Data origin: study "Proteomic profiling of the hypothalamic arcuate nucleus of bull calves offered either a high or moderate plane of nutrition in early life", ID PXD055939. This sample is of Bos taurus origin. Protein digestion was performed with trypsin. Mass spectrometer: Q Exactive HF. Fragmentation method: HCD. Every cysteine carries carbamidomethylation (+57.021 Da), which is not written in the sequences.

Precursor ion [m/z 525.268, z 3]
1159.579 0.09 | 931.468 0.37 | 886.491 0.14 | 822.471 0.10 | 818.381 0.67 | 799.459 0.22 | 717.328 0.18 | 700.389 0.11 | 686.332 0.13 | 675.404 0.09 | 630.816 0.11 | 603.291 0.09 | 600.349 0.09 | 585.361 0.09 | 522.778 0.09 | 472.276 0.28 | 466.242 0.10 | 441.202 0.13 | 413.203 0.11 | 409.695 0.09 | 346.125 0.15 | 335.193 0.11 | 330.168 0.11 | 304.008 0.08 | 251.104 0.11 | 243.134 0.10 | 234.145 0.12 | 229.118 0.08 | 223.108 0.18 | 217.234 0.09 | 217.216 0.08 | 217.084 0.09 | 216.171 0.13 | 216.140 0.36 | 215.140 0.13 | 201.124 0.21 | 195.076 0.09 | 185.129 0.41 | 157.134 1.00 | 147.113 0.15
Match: ALETDLLTNMHTSK
Confidence: confident, 99%
Modifications: none; Elemental formula: C66H112N18O24S; Backbone bonds with an ion: 10 of 13; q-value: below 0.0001; Residues the ladder does not order: A1-L2, T8-N9, M10-H11
Ion assignments:
y1+	147.113
a2+	157.134
b2+	185.129
int DL-CO	201.124
int LT	215.140
int TD	217.084
int DL	229.118
y2+	234.145
int LE	243.134
int TDL	330.168
y3+	335.193
int ETD	346.125
y7++	409.695
y8++	466.242
y9++	522.778
y5+	603.291
y11++	630.816
y12-H2O++	686.332
y7+	818.381
y8+	931.468
y10+	1159.579
Likely co-fragmented peptide: YSVDIPLDK (2+, m/z 525.28): b2+ 251.104, y4+ 472.276, y5+ 585.361, y6+ 700.389, y7+ 799.459, y8+ 886.491